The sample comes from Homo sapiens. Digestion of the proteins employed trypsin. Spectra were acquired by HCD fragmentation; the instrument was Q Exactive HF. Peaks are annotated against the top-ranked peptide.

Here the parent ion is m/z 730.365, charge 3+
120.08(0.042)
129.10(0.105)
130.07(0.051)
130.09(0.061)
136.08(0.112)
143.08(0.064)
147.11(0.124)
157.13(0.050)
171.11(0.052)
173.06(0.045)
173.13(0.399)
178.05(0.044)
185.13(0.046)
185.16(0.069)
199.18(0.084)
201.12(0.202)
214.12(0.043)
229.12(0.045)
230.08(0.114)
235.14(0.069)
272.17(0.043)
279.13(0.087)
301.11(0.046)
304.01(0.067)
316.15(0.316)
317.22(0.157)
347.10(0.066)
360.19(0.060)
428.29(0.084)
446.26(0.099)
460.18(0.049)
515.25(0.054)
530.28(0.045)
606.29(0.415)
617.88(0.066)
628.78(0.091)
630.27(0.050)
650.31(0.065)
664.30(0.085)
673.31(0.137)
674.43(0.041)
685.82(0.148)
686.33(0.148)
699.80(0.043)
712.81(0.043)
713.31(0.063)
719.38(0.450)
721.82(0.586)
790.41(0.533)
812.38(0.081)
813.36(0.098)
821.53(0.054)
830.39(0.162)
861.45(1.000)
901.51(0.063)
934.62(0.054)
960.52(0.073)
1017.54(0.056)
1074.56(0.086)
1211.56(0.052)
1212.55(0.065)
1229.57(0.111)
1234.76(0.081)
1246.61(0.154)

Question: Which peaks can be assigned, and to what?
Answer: y(1)-H2O at 129.10, y(1)-NH3 at 130.09, internal AA at 143.08, y(1) at 147.11, internal AL-CO at 157.13, internal LG at 171.11, internal GD at 173.06, a(2) at 173.13, internal AL at 185.13, b(2) at 201.12, internal GGV at 214.12, internal LD at 229.12, internal DN at 230.08, internal DNA at 301.11, b(3) at 316.15, y(3) at 317.22, internal C[Carbamidomethyl]EG at 347.10, y(6)²⁺ at 360.19, y(4) at 446.26, internal LC[Carbamidomethyl]EG at 460.18, b(5) at 530.28, y(5) at 606.29, y(6) at 719.38, y(7) at 790.41, b(8)-H2O at 812.38, b(8)-NH3 at 813.36, b(8) at 830.39, y(8) at 861.45, y(9) at 960.52, y(10) at 1017.54, y(11) at 1074.56, b(13)-H2O at 1211.56, b(13)-H2O iso1 at 1212.55, b(13) at 1229.57, y(13) at 1246.61

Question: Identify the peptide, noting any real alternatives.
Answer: SLDLTDNALGDGGVAALC[Carbamidomethyl]EGLK
Assignment confidence: 0.99

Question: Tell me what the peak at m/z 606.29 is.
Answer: The m/z 606.29 peak is y(5), meaning the last 5 residues (CEGLK), charge 1+.